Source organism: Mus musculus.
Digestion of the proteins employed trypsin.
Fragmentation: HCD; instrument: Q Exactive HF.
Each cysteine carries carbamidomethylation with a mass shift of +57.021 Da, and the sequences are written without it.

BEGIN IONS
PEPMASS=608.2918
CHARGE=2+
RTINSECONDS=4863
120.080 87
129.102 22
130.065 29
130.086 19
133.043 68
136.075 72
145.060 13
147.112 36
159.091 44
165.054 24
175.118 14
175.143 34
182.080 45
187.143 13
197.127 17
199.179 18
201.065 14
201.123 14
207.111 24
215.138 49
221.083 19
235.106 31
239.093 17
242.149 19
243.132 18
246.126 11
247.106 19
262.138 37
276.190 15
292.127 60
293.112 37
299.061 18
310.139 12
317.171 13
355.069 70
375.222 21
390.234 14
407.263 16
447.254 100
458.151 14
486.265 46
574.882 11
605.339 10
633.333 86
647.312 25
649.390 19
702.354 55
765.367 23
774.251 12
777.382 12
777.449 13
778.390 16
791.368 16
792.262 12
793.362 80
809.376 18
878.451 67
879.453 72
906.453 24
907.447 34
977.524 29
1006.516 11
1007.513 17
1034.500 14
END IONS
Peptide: RESIFCIQY
Confidence: almost certain
Formula: C54H82N14O16S
Precursor error: -5.2 ppm
Share of listed intensity explained: 43%
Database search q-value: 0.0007
Neutral mass: 1214.569 Da
Identified fragments:
mz,ion
182.080,y1+
310.139,y2+
486.265,b4+
633.333,b5+
317.171,b5++
793.362,b6+
906.453,b7+
1034.500,b8+
292.127,y2-H2O+
293.112,y2-NH3+
605.339,a5+
765.367,a6+
878.451,a7+
1006.516,a8+
120.080,F immonium
133.043,C(cam) immonium
136.075,Y immonium
879.453,a7+ M+1